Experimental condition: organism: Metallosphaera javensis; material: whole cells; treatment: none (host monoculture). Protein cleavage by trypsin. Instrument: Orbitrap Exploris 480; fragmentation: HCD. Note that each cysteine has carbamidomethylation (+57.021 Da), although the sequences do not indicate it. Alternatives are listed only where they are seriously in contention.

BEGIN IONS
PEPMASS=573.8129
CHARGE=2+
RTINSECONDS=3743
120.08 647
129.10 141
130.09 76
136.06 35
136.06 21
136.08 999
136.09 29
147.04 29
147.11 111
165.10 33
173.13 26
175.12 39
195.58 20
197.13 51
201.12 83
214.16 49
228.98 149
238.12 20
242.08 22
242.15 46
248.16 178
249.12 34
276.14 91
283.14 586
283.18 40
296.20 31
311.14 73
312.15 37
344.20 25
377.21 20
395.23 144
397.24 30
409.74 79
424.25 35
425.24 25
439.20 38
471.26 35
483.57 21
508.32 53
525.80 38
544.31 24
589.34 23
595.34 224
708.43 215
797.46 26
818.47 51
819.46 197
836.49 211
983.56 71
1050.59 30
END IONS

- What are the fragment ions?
  * 147.11 = y1
* 248.16 = y2
* 395.23 = y3
* 508.32 = y4
* 595.34 = y5
* 708.43 = y6
* 836.49 = y7
* 983.56 = y8
* 311.14 = b2
* 439.20 = b3
* 129.10 = y1-18
* 130.09 = y1-17
* 377.21 = y3-18
* 818.47 = y7-18
* 819.46 = y7-17
* 409.74 = y7-18(2+)
* 283.14 = a2
* 173.13 = internal IS-28
* 201.12 = internal IS
* 214.16 = internal QI-28
* 242.15 = internal QI
* 249.12 = internal FT
* 276.14 = internal FQ
* 120.08 = imm. F
* 136.08 = imm. Y

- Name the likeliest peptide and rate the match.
  YFQISLFTK (confident)

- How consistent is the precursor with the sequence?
  Using the theoretical m/z of 573.8133, one obtains an error of -0.7 ppm.

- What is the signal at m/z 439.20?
  m/z 439.20 is due to b3, that is, the first 3 residues (YFQ), charge 1+.